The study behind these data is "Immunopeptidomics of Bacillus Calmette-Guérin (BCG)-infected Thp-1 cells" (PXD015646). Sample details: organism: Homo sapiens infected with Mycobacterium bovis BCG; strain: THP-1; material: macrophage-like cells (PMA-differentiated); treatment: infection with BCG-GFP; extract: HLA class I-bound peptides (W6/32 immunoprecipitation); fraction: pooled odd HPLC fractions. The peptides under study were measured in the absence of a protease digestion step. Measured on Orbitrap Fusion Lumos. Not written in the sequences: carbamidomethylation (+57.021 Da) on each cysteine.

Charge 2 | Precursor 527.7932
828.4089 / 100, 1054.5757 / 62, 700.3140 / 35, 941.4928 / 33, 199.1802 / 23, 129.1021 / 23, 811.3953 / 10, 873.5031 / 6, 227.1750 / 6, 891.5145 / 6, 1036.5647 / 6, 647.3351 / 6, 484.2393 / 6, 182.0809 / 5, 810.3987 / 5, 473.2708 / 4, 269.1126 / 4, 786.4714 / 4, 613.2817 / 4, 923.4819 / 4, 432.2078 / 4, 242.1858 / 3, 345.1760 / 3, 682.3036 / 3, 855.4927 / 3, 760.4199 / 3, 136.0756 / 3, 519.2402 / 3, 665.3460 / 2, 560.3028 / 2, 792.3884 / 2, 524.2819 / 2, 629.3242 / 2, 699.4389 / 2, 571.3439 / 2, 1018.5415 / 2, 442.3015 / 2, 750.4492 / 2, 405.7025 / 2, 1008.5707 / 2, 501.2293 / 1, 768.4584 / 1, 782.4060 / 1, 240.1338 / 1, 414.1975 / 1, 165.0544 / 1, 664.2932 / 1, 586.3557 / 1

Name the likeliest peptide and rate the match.
1. LLKSEKSSY - 0.99

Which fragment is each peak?
182.0809: y1 | 269.1126: y2 | 484.2393: y4 | 613.2817: y5 | 700.3140: y6 | 828.4089: y7 | 941.4928: y8 | 227.1750: b2 | 442.3015: b4 | 571.3439: b5 | 699.4389: b6 | 786.4714: b7 | 873.5031: b8 | 682.3036: y6-H2O | 810.3987: y7-H2O | 405.7025: y7-H2O(2+) | 923.4819: y8-H2O | 768.4584: b7-H2O | 855.4927: b8-H2O | 199.1802: a2 | 1054.5757: p | 242.1858: internal-LK | 345.1760: internal-KSE | 432.2078: internal-SEKS | 473.2708: internal-KSEK | 136.0756: immonium Y

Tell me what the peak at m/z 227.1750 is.
The peak at m/z 227.1750 is assigned to b2, which represents the first 2 residues (LL), charge 1+.

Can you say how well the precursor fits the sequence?
m/z (calc) = 527.7926; error = +1.2 ppm.